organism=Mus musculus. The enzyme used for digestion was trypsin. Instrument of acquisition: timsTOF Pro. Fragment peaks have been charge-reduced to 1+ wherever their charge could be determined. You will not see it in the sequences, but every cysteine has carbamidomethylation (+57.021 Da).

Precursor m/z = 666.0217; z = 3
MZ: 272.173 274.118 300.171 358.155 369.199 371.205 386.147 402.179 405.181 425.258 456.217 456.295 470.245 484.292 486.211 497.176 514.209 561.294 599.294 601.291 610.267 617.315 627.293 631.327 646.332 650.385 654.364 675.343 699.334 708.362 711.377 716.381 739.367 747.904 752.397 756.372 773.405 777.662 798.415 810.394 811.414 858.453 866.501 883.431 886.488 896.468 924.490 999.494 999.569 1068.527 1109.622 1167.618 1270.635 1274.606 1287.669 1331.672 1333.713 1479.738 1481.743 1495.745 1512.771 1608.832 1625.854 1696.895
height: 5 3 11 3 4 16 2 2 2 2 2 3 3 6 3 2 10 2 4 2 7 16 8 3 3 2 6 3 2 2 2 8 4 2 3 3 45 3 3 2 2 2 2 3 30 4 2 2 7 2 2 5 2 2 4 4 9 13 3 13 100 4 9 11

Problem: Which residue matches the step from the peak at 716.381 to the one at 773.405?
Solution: Taking the difference yields 57.024, in agreement with glycine (G), residue mass 57.021.

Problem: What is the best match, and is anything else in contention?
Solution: LWALPQCQLLGVFTGHR
Confidence: confident, 99%
Alternative assignments: none in contention

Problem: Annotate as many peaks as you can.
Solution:
m/z 369.199: y3
m/z 470.245: y4
m/z 617.315: y5
m/z 716.381: y6
m/z 773.405: y7
m/z 886.488: y8
m/z 999.569: y9
m/z 1287.669: y11
m/z 708.362: y12++
m/z 1512.771: y13
m/z 1625.854: y14
m/z 1696.895: y15
m/z 300.171: b2
m/z 371.205: b3
m/z 484.292: b4
m/z 756.372: y7-NH3
m/z 1109.622: y10-H2O
m/z 1270.635: y11-NH3
m/z 1495.745: y13-NH3
m/z 1608.832: y14-NH3
m/z 272.173: a2
m/z 456.295: a4
m/z 386.147: internal PQC
m/z 402.179: internal CQL
m/z 514.209: internal PQCQ
m/z 627.293: internal PQCQL

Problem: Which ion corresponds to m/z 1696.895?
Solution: Peak at m/z 1696.895, assigned y15: the last 15 residues (ALPQCQLLGVFTGHR), charge 1+.

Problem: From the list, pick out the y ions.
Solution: y3, y4, y5, y6, y7, y8, y9, y11, y12, y13, y14 and y15.

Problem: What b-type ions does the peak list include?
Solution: b2, b3 and b4.